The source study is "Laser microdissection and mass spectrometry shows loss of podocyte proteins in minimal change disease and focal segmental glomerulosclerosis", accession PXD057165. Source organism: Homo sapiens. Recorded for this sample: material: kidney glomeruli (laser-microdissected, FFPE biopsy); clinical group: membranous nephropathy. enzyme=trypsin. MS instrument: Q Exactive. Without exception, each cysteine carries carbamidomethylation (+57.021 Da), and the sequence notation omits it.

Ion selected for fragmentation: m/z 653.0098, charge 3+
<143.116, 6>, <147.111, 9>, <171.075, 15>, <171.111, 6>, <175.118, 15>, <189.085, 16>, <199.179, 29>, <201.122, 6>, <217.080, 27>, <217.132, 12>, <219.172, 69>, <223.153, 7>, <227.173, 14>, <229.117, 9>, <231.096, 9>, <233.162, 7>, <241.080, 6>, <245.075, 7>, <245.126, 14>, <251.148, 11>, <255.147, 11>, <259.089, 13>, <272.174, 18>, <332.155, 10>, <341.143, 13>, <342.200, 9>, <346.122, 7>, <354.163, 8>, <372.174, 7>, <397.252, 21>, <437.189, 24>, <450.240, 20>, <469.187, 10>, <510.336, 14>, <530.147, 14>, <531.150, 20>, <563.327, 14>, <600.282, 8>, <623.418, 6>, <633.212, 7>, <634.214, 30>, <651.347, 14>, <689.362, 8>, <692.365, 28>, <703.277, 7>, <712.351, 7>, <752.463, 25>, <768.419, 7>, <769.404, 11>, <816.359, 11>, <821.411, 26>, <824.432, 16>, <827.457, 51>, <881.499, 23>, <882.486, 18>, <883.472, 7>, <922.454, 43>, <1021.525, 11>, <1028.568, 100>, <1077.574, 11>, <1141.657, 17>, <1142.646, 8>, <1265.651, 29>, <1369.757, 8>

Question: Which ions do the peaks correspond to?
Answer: 147.111 (y(1)+) | 397.252 (y(3)+) | 510.336 (y(4)+) | 623.418 (y(5)+) | 752.463 (y(6)+) | 881.499 (y(7)+) | 1028.568 (y(8)+) | 1141.657 (y(9)+) | 1369.757 (y(11)+) | 217.080 (b(2)+) | 346.122 (b(3)+) | 703.277 (b(6)+) | 816.359 (b(7)+) | 189.085 (a(2)+) | 342.200 (LDL internal) | 354.163 (EEL-H2O internal) | 372.174 (EEL internal)

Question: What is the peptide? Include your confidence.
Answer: TDEELDLIFEELLHIK [0.99]

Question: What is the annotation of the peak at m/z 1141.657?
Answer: The peak at m/z 1141.657 is assigned to y(9)+, which represents the last 9 residues (IFEELLHIK), charge 1+.

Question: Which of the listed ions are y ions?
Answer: y1, y3, y4, y5, y6, y7, y8, y9 and y11.

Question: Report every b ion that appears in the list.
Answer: b2, b3, b6 and b7.